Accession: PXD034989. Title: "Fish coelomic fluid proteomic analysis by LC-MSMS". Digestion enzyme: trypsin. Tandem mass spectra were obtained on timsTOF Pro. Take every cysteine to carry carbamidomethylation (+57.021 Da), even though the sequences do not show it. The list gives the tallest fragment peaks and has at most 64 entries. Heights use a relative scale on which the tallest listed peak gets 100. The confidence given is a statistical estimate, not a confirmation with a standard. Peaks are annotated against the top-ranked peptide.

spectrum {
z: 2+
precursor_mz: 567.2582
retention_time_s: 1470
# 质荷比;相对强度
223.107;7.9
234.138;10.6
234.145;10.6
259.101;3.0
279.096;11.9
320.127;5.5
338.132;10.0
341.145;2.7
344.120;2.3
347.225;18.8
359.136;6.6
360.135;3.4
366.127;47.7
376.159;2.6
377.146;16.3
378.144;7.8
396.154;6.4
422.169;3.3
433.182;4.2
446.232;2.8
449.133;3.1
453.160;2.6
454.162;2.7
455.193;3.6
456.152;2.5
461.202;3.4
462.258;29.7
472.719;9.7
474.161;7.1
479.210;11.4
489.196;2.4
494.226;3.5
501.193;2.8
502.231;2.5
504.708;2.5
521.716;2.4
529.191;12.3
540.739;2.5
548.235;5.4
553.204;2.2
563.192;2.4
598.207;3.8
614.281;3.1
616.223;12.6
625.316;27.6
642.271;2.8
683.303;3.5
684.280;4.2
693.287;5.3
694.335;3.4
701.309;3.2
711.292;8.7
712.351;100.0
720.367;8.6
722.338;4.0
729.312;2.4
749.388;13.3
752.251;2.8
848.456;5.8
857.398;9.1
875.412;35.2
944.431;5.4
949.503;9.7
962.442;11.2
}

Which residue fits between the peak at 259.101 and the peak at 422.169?
Subtraction gives 163.068, which matches the residue mass of tyrosine (Y) (163.063).

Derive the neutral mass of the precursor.
1132.502 Da, found by subtracting 1.00728 from the m/z and multiplying the difference by 2.

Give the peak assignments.
234.145: y2 +SK | 347.225: y3 +L | 462.258: y4 +D | 625.316: y5 +Y | 712.351: y6 +S | 875.412: y7 +Y | 962.442: y8 +S | 259.101: b3 +GNS | 422.169: b4 +Y | 694.335: y6-18 | 857.398: y7-18 | 944.431: y8-18 | 472.719: y8-18(2+) | 279.096: YD internal | 338.132: SYS internal | 366.127: SYD internal | 479.210: SYDL internal | 501.193: SYSY internal | 529.191: YSYD internal

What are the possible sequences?
GNSYSYDLSK, probability 99%